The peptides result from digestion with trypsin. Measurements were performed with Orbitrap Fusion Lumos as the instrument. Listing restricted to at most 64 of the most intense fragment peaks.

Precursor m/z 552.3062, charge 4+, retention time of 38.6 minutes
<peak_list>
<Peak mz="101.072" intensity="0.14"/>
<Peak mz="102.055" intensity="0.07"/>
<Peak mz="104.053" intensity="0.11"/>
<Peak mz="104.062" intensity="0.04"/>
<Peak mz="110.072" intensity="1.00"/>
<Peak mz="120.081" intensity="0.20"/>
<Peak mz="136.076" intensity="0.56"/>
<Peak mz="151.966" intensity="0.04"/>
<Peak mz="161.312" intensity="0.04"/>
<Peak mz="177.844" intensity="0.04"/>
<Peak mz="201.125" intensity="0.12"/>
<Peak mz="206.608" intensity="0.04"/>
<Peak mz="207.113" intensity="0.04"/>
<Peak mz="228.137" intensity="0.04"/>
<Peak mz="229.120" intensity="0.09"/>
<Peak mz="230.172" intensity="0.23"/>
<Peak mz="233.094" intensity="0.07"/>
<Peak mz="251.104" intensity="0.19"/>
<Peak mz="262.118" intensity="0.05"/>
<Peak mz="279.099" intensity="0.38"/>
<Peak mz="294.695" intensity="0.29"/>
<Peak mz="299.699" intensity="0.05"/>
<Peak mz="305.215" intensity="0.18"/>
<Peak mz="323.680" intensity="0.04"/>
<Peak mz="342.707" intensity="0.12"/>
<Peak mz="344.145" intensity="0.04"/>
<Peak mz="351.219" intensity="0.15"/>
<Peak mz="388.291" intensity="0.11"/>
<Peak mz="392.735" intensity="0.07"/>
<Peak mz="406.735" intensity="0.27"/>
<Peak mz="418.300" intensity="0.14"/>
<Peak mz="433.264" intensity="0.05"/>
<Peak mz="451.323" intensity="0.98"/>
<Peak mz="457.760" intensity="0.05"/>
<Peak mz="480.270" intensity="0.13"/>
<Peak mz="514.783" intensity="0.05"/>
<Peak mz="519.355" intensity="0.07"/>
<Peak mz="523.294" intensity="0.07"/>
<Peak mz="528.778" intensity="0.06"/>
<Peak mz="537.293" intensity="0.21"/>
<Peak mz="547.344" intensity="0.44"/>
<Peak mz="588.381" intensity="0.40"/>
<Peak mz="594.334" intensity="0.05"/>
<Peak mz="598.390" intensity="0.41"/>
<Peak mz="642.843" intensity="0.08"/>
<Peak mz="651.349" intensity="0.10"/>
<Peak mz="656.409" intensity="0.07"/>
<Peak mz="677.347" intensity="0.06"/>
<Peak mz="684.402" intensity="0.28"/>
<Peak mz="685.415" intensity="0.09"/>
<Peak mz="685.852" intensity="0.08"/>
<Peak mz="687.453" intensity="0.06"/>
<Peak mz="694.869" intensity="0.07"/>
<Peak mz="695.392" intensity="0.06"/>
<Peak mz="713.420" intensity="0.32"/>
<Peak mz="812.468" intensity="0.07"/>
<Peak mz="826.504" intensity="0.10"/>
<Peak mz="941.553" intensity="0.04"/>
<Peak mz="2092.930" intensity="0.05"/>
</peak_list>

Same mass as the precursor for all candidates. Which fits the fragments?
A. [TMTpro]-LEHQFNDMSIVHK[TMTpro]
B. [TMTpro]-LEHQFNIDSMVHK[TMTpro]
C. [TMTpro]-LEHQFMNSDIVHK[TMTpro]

Option B, [TMTpro]-LEHQFNIDSMVHK[TMTpro]. b and y ion matches: 12 for A, 14 for B and 11 for C.

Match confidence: confident
Matched peaks: 110.072 imm. H, 451.323 y1, 547.344 b2, 588.381 y2, 294.695 y2++, 684.402 b3, 406.735 b4++, 537.293 b6++, 120.081 imm. F, 305.215 cleaved tag, 418.300 b1, 101.072 imm. Q, 480.270 b5++, 342.707 b3++, 201.125 ID-CO internal, 104.053 imm. M, 651.349 b8++, 229.120 ID internal, 642.843 b8-NH3++, 685.852 b9-H2O++, 656.409 a3, 694.869 b9++, 102.055 imm. E, 812.468 b4, 519.355 a2, 528.778 b6-NH3++, 687.453 y3, 262.118 FN internal, 228.137 NI internal